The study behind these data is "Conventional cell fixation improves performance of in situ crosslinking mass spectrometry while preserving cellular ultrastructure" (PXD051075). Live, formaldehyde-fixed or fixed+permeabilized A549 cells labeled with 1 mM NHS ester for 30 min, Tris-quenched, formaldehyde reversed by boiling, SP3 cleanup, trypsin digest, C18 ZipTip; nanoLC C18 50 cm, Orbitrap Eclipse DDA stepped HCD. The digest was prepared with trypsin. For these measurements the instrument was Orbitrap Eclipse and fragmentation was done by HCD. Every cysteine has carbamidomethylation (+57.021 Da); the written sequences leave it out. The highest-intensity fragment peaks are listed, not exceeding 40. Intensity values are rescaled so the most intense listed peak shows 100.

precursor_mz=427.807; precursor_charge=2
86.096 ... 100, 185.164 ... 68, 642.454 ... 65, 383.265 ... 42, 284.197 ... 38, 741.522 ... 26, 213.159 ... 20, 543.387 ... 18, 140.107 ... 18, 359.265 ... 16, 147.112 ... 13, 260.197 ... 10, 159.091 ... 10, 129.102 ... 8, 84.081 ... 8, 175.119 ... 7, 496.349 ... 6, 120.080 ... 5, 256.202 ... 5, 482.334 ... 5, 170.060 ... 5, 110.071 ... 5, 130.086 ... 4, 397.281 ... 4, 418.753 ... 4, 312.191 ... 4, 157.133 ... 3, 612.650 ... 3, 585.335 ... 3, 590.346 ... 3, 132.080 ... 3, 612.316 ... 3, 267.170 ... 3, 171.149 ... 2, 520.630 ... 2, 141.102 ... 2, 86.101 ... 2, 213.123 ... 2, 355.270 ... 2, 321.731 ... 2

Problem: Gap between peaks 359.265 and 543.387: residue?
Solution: Difference 184.122, in line with lysine (K) with propionylation (residue mass 184.121).

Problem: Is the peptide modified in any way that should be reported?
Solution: Affirmative: propionylation on K4.

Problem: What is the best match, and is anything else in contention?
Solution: IVVK(+56.03)VLK [90%]

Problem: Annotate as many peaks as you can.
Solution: imm(K-NH3) = 84.081, imm(L/I) = 86.096, y1-H2O = 129.102, y1-NH3 = 130.086, y1 = 147.112, a2 = 185.164, b2 = 213.159, internal VK(+56.03)-CO = 256.202, y2 = 260.197, internal VK(+56.03) = 284.197, y5++ = 321.731, y3 = 359.265, internal VVK(+56.03) = 383.265, internal K(+56.03)VL = 397.281, internal VVK(+56.03)V = 482.334, b4 = 496.349, y4 = 543.387, y5 = 642.454, y6 = 741.522

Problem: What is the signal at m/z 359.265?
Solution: The peak at m/z 359.265 is y3: the last 3 residues (VLK), charge 1+.